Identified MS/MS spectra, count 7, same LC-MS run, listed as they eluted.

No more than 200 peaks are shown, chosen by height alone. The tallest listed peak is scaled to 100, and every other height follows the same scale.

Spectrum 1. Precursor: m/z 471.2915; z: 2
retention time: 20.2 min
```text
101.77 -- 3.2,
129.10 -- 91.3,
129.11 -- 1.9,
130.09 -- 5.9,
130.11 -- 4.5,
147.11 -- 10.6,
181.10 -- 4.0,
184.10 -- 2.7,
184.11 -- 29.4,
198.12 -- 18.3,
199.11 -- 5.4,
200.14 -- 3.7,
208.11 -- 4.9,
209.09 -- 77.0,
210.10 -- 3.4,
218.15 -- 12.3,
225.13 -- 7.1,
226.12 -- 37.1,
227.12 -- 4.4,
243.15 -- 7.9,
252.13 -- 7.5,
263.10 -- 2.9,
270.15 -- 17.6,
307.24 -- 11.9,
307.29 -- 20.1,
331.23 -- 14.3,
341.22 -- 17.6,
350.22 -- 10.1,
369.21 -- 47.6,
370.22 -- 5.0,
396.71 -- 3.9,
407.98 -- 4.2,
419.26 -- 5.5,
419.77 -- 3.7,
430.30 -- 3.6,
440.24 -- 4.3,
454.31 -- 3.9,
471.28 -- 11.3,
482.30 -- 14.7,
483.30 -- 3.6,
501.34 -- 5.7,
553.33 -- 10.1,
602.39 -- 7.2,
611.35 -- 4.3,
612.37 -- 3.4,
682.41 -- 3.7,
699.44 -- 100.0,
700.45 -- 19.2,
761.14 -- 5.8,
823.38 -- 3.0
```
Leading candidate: NKPTAVIAK [confident, 99%]
Calculated mass: 940.5706 Da | Bond coverage: 7 of 8 | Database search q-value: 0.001 | Stretches of unproven order: N1-K2
Identified fragments: 129.10 = y1-H2O, 130.09 = y1-NH3, 130.11 = y1-H2O M+1, 147.11 = y1, 200.14 = y2-H2O, 218.15 = y2, 225.13 = b2-H2O, 226.12 = b2-NH3, 227.12 = b2-NH3 M+1, 243.15 = b2, 252.13 = int PTA-H2O, 270.15 = int PTA, 331.23 = y3, 341.22 = y7-H2O++, 350.22 = y7++, 369.21 = int PTAV, 370.22 = int PTAV M+1, 430.30 = y4, 482.30 = int PTAVI, 483.30 = int PTAVI M+1, 501.34 = y5, 553.33 = int PTAVIA, 602.39 = y6, 611.35 = b6, 682.41 = y7-NH3, 699.44 = y7, 700.45 = y7 M+1

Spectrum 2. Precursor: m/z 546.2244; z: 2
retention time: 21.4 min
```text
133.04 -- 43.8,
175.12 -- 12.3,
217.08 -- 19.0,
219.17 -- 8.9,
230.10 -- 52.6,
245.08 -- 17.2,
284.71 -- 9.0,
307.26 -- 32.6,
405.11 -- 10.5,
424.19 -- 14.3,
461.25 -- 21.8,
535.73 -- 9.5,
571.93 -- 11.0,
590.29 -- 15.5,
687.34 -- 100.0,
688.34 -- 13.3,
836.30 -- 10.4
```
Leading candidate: DEC[Carbamidomethyl]PEGSAAR [confident, 99%]
Calculated mass: 1090.4349 Da | Bond coverage: 5 of 9 | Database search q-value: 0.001 | Stretches of unproven order: D1-E2, G6-A9
Identified fragments: 133.04 = immonium C(cam), 175.12 = y1, 217.08 = a2, 245.08 = b2, 405.11 = b3, 424.19 = y8++, 461.25 = y5, 590.29 = y6, 687.34 = y7, 688.34 = y7 M+1

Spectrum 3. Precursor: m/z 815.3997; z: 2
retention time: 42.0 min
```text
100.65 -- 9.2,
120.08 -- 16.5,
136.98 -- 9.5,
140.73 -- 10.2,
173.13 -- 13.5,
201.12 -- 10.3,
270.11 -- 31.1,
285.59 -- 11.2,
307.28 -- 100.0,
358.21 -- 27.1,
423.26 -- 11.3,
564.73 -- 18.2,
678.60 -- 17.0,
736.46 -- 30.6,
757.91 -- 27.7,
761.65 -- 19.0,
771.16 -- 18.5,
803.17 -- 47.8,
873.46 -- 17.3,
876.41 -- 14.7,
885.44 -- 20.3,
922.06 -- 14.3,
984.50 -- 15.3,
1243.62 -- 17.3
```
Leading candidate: DATVC[Carbamidomethyl]VVLQNGDPNK [probable, 90%]
Calculated mass: 1628.7828 Da | Bond coverage: 4 of 14 | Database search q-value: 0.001 | Stretches of unproven order: D1-V4, C5-V6, L8-D12, P13-K15
Identified fragments: 270.11 = b3-H2O, 358.21 = y3, 885.44 = y8, 984.50 = y9, 1243.62 = y11

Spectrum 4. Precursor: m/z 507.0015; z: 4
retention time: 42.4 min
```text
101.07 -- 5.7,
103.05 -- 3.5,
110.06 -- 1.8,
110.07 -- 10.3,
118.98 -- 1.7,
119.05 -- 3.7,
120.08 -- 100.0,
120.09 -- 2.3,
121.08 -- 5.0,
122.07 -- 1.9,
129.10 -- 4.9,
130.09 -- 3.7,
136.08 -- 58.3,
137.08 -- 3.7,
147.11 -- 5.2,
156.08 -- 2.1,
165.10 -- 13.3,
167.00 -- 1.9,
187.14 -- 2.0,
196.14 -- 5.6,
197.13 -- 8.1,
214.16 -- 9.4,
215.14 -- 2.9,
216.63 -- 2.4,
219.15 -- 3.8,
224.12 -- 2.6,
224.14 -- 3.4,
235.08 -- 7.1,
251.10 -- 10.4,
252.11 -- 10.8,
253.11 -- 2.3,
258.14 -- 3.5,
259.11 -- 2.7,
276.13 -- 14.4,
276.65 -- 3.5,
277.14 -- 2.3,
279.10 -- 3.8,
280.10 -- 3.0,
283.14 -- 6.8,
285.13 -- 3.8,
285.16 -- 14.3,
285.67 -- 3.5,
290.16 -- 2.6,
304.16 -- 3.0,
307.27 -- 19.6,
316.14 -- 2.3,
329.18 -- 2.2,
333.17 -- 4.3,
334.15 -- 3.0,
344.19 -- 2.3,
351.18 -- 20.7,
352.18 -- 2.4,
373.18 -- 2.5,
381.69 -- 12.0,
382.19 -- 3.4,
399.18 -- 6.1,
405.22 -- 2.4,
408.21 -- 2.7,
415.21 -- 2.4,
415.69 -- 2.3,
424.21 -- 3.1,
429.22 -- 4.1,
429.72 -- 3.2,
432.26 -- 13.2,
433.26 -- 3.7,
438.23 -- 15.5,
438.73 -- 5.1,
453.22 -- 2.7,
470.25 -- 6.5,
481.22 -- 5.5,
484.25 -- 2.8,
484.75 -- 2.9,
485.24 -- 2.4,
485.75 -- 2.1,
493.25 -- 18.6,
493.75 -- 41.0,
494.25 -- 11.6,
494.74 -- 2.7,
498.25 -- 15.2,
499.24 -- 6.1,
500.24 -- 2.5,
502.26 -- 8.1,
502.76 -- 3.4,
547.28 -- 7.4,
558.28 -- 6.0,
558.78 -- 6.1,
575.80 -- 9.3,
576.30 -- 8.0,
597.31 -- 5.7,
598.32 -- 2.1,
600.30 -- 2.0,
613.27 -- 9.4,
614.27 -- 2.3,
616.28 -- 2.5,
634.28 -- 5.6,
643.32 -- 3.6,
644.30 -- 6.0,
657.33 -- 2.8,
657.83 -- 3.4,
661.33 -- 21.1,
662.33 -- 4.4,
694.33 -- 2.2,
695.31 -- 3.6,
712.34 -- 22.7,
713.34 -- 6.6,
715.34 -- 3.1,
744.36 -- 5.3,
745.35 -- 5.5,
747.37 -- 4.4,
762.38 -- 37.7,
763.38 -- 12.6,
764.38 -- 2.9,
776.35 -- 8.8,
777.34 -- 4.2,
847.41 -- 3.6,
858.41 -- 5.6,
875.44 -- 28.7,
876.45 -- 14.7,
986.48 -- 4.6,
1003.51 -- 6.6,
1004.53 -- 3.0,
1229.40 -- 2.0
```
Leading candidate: VNHFVDYFQLTNDREK [confident, 99%]
Calculated mass: 2023.9752 Da | Bond coverage: 12 of 15 | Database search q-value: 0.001 | Stretches of unproven order: V1-H3, R14-E15
Identified fragments: 101.07 = immonium Q, 110.07 = immonium H, 120.08 = immonium F, 121.08 = immonium F M+1, 129.10 = y1-H2O, 130.09 = y1-NH3, 136.08 = immonium Y, 137.08 = immonium Y M+1, 147.11 = y1, 187.14 = int LT-CO, 197.13 = int LT-H2O, 215.14 = int LT, 216.63 = y3++, 224.12 = int NH-CO, 251.10 = int DY-CO, 252.11 = int NH, 253.11 = int NH M+1, 258.14 = y2-H2O, 276.13 = int FQ, 277.14 = int FQ M+1, 279.10 = int DY, 285.13 = int HF, 333.17 = b3-H2O, 334.15 = b3-NH3, 351.18 = b3, 352.18 = b3 M+1, 373.18 = y6-NH3++, 381.69 = y6++, 382.19 = y6++ M+1, 399.18 = int NHF, 432.26 = y3, 433.26 = y3 M+1, 438.23 = y7++, 438.73 = y7++ M+1, 470.25 = a4, 481.22 = b4-NH3, 493.25 = y8-H2O++, 493.75 = y8-NH3++, 494.25 = y8-NH3++ M+1, 498.25 = b4, 502.26 = y8++, 502.76 = y8++ M+1, 547.28 = y4, 575.80 = y9++, 576.30 = y9++ M+1, 597.31 = b5, 598.32 = b5 M+1, 643.32 = y5-H2O, 644.30 = y5-NH3, 657.33 = y10++, 657.83 = y10++ M+1, 661.33 = y5, 662.33 = y5 M+1, 694.33 = b6-H2O, 695.31 = b6-NH3, 712.34 = b6, 713.34 = b6 M+1, 744.36 = y6-H2O, 745.35 = y6-NH3, 762.38 = y6, 763.38 = y6 M+1, 764.38 = y6 M+2, 986.48 = y8-NH3, 1003.51 = y8

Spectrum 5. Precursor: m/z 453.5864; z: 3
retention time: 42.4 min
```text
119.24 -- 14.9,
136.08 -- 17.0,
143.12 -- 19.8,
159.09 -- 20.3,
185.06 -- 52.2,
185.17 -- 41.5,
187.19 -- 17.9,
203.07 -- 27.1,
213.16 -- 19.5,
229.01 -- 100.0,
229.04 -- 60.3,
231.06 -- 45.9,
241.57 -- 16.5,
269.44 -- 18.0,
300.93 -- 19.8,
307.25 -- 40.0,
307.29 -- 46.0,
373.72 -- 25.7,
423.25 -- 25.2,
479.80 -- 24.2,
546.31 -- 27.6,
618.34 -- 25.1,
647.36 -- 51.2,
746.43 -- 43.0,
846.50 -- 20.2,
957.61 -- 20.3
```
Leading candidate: DDAVIVVTGWRK [confident, 99%]
Calculated mass: 1357.7354 Da | Bond coverage: 6 of 11 | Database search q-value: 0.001 | Stretches of unproven order: A3-V4, G9-K12
Identified fragments: 159.09 = immonium W, 203.07 = a2, 231.06 = b2, 373.72 = y6++, 423.25 = y7++, 479.80 = y8++, 546.31 = y4, 647.36 = y5, 746.43 = y6

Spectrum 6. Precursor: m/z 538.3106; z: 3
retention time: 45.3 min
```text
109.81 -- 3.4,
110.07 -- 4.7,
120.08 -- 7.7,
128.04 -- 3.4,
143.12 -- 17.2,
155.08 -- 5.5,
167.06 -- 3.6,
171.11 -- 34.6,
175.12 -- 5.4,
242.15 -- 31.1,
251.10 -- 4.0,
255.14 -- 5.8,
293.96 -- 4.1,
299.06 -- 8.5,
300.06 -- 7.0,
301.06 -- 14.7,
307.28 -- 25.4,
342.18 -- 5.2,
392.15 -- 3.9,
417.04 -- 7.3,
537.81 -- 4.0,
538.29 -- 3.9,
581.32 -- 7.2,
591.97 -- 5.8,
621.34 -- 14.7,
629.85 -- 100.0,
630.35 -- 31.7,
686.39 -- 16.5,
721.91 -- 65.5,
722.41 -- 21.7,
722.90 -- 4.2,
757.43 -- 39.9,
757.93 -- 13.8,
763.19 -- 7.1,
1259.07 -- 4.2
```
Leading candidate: VAALPGLREYLASPR [probable, 90%]
Calculated mass: 1611.9097 Da | Bond coverage: 6 of 14 | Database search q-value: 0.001 | Stretches of unproven order: G6-P14
Identified fragments: 143.12 = a2, 155.08 = int PG, 171.11 = b2, 175.12 = y1, 242.15 = b3, 255.14 = y2-NH3, 342.18 = y3-NH3, 581.32 = y10++, 621.34 = y11-NH3++, 629.85 = y11++, 630.35 = y11++ M+1, 686.39 = y12++, 721.91 = y13++, 722.41 = y13++ M+1, 722.90 = y13++ M+2, 757.43 = y14++, 757.93 = y14++ M+1

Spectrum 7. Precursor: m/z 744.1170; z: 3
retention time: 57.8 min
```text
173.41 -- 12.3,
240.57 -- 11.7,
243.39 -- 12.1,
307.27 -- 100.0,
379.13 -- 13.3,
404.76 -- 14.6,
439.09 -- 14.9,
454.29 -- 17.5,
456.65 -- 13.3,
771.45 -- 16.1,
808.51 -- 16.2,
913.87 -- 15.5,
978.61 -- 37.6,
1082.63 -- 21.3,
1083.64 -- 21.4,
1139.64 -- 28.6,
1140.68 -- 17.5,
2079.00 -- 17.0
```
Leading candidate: ARPGVITLVALGPLTNVALAQR [probable, 90%]
Calculated mass: 2229.3321 Da | Bond coverage: 6 of 21 | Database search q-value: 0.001 | Stretches of unproven order: A1-L8, P13-T15, N16-R22
Identified fragments: 404.76 = b8++, 454.29 = b9++, 771.45 = y7, 808.51 = b8, 978.61 = b10, 1082.63 = y10, 1083.64 = y10 M+1, 1139.64 = y11

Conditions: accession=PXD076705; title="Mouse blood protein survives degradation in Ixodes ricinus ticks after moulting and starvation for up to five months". The origin of the sample is Ixodes ricinus. The study asks whether mouse blood proteins taken up by Ixodes ricinus larvae persist through moulting into nymphs and during later starvation, which is relevant to alpha-Gal sensitisation by ticks. Larvae were fed on mice and moulted into nymphs, and pooled nymphs were analysed at 0, 10 and 20 weeks of starvation. Unfed larvae served as the negative control. Pooled ticks were crushed in PBS with protease inhibitor, then reduced, alkylated and cleaned by SP3. Trypsin/Lys-C digest; nano C18 LC with a 66 min gradient; Q Exactive data-dependent acquisition, top 12. Experimental condition: material: whole tick protein extract (pooled ticks). Proteolytic enzyme: trypsin. Instrument = Q Exactive HF; fragmentation = HCD.